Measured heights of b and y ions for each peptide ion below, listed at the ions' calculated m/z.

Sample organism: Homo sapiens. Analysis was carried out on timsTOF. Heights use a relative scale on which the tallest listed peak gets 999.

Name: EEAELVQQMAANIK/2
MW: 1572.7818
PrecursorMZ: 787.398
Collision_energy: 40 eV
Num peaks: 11
259.092 999 b2
330.130 326 b3
374.240 281 y3
459.172 621 b4
516.314 784 y5
572.256 481 b5
647.354 67 y6
671.325 259 b6
903.472 407 y8
1002.540 466 y9
1115.624 474 y10

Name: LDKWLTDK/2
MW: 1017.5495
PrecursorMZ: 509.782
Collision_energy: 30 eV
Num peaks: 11
262.140 404 y2
357.213 423 b3
363.187 992 y3
476.271 522 y4
543.293 483 b4
656.377 483 b5
662.351 999 y5
757.424 708 b6
790.446 926 y6
872.451 265 b7
905.473 522 y7

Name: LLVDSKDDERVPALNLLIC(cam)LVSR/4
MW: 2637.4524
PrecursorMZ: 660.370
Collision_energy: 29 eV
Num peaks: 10
227.175 416 b2
262.151 558 y2
474.303 391 y4
634.334 583 y5
719.880 749 b13^2
747.418 533 y6
776.422 608 b14^2
833.444 999 b15^2
860.502 874 y7
946.528 524 b17^2

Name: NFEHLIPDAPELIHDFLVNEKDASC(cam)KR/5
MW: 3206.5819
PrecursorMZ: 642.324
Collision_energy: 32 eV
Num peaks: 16
497.243 626 y8^2
519.256 581 b9^2
528.220 440 b4
621.314 440 y5
641.304 768 b5
736.341 581 y6
754.388 291 b6
791.388 663 y13^2
859.918 567 y14^2
864.436 298 y7
916.460 835 y15^2
973.002 999 y16^2
1086.049 171 y18^2
1107.521 432 y9
1121.568 611 y19^2
1206.590 320 y10

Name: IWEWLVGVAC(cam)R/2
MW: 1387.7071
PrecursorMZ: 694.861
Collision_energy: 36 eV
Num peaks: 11
300.171 540 b2
406.187 467 y3
429.213 893 b3
562.277 999 y5
615.293 491 b4
661.345 237 y6
774.429 532 y7
827.445 475 b6
960.508 483 y8
1054.572 434 b9
1089.551 410 y9

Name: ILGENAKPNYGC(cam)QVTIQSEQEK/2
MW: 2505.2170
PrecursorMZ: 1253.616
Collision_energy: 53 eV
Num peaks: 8
404.214 726 y3
527.282 738 b5
598.320 511 b6
726.414 999 b7
748.347 783 y6
823.467 659 b8
861.431 659 y7
1406.658 272 y12